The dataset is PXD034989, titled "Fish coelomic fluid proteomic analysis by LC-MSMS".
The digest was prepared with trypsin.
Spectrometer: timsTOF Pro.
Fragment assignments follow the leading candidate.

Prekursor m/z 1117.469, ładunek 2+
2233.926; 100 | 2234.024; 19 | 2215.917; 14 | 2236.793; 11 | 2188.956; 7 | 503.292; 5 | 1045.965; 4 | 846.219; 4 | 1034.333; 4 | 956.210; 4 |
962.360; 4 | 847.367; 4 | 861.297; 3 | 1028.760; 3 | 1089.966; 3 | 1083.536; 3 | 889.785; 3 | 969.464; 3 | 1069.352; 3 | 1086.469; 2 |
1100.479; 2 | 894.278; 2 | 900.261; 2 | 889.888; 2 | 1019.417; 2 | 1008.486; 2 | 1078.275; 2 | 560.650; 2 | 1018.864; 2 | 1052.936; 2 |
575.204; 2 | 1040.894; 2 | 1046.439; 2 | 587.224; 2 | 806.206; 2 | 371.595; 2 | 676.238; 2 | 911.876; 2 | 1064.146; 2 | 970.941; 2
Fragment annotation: y5 at 503.292; y10 at 1008.486; b8 at 861.297; b9 at 962.360; y19-H2O++ at 970.941; precursor at 2233.926
Peptide call: DC(+57.02)LDGNGETYTGDM(+15.99)SVTLGGR - 0.60